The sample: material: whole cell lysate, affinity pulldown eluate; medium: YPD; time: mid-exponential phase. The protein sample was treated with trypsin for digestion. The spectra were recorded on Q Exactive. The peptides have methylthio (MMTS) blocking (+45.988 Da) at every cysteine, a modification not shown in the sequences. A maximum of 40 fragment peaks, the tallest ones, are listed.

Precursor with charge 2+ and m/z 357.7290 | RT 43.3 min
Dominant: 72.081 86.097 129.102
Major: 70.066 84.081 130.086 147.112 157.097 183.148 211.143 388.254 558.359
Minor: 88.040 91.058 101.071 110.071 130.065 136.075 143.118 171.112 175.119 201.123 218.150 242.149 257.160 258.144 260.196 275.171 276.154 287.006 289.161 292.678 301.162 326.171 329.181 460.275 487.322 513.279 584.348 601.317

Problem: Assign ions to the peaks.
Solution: 147.112 = y1 +K, 275.171 = y2 +Q, 388.254 = y3 +L, 487.322 = y4 +V, 558.359 = y5 +A, 157.097 = b2 +GV, 130.086 = y1-NH3, 257.160 = y2-H2O, 258.144 = y2-NH3, 129.102 = a2, 143.118 = internal VA-CO, 171.112 = internal VA, 242.149 = internal LQ, 72.081 = imm V, 84.081 = imm K-NH3, 86.097 = imm L/I, 101.071 = imm Q

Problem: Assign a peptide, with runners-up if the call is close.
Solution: GVAVLQK [firm, 99%]

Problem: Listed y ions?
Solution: y1, y2, y3, y4 and y5.

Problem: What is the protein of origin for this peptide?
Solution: Protein SST2 (SST2, P11972), residues 137 to 143.

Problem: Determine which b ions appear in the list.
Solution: b2.

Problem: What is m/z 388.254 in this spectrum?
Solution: That peak, m/z 388.254, is y3: the last 3 residues (LQK), charge 1+.